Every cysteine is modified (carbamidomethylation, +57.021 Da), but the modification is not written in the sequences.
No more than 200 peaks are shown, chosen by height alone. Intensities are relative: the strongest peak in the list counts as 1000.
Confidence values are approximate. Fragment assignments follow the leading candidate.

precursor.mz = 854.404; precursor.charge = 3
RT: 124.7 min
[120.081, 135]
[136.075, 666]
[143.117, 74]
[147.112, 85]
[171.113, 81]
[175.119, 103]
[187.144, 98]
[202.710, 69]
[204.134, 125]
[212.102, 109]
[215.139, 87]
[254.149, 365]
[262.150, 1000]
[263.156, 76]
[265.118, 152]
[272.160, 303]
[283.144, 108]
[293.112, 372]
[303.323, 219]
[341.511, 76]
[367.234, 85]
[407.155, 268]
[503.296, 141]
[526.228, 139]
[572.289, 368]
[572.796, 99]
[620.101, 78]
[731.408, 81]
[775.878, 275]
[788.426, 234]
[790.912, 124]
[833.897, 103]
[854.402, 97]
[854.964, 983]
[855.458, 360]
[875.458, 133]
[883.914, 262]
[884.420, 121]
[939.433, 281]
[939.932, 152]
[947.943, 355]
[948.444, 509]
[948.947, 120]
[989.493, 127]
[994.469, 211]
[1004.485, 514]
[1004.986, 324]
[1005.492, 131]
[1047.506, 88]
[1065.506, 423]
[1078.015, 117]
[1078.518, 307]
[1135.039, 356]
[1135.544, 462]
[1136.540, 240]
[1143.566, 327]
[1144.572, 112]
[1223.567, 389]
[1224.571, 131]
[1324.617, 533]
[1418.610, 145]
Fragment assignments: 175.119 [y1], 262.150 [y2], 731.408 [y7], 788.426 [y8], 875.458 [y9], 989.493 [y10], 1143.566 [y12], 572.289 [y12++], 883.914 [y18++], 947.943 [y19++], 1004.485 [y20++], 1078.015 [y21++], 1135.039 [y22++], 293.112 [b2], 407.155 [b3], 1418.610 [b12], 939.433 [y19-NH3++], 265.118 [a2], 854.402 [precursor+++], 212.102 [int NP], 254.149 [int ASI-H2O], 272.160 [int ASI], 120.081 [immonium F], 136.075 [immonium Y], 263.156 [y2 isotope], 572.796 [y12++ isotope], 884.420 [y18++ isotope], 939.932 [y19-NH3++ isotope], 948.444 [y19++ isotope], 948.947 [y19++ 2nd isotope], 1004.986 [y20++ isotope], 1005.492 [y20++ 2nd isotope], 1135.544 [y22++ isotope], 1144.572 [y12 isotope]
Top candidate: YENFIQTDASINPGNSGGALIDSR and a sodium ion in place of a proton (+21.982 Da), position not fixed by the fragments
Certainty: 0.90
Neutral mass: 2560.190 Da

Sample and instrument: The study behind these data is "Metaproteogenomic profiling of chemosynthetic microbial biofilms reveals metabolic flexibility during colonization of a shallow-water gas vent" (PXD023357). The sample: organism: microbial mat metagenome (Epsilon- and Gammaproteobacteria); material: filamentous microbial biofilm; setting: shallow-water marine gas vent, about 3 m depth; extract: total protein, Laemmli buffer and urea, in-gel trypsin digest; method: label-free nanoLC-MS/MS, C18, Q Exactive HF, data-dependent acquisition. Enzyme used for proteolysis: trypsin.